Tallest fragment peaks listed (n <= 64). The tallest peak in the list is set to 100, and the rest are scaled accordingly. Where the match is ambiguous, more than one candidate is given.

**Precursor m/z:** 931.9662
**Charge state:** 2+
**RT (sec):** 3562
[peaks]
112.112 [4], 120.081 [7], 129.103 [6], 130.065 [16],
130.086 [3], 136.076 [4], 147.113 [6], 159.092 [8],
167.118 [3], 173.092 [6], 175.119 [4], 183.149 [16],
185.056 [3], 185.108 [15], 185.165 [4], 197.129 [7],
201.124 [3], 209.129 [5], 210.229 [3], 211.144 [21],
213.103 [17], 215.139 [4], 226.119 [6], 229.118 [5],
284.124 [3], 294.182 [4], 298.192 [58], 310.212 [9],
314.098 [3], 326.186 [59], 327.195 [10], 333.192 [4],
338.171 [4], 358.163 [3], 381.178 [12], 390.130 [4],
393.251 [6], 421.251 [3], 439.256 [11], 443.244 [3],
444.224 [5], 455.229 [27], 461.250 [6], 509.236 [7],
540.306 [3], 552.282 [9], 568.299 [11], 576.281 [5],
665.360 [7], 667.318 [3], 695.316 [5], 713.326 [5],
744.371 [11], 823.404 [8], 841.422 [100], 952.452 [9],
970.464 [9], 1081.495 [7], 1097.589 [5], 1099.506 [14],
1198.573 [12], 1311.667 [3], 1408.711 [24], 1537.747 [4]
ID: [Delta:H(2)C(2)]-LWEPLVEEPPADQWK
ID confidence: good, 90%
Modifications: an acetaldehyde adduct on the N-terminus; Error: -3.9 ppm; Cleavages seen: 12 of 14; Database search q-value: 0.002; Protein: NADH dehydrogenase [ubiquinone] 1 alpha subcomplex subunit 5 (NDUFA5, Q16718); Neutral mass: 1861.918 Da
Fragment assignments: 147.113 [y1]; 333.192 [y2]; 461.250 [y3]; 576.281 [y4]; 744.371 [y6]; 841.422 [y7]; 970.464 [y8]; 1099.506 [y9]; 1198.573 [y10]; 1311.667 [y11]; 1408.711 [y12]; 1537.747 [y13]; 326.186 [b2]; 455.229 [b3]; 552.282 [b4]; 665.360 [b5]; 129.103 [y1-H2O]; 130.086 [y1-NH3]; 443.244 [y3-H2O]; 444.224 [y3-NH3]; 823.404 [y7-H2O]; 952.452 [y8-H2O]; 1081.495 [y9-H2O]; 112.112 [a1]; 298.192 [a2]; 183.149 [internal PL-CO]; 201.124 [internal VE-CO]; 211.144 [internal PL]; 229.118 [internal VE]; 284.124 [internal PAD]; 310.212 [internal PLV]; 358.163 [internal VEE]; 381.178 [internal PPAD]; 439.256 [internal EPLV]; 509.236 [internal PPADQ]; 568.299 [internal PLVEE]; 695.316 [internal PPADQW]; 159.092 [imm W]

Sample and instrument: Taxonomy: Homo sapiens. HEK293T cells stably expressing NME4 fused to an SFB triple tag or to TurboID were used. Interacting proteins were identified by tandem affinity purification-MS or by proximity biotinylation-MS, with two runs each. The proteins were cleaved with trypsin. MS/MS on Q Exactive HF, fragmentation by HCD.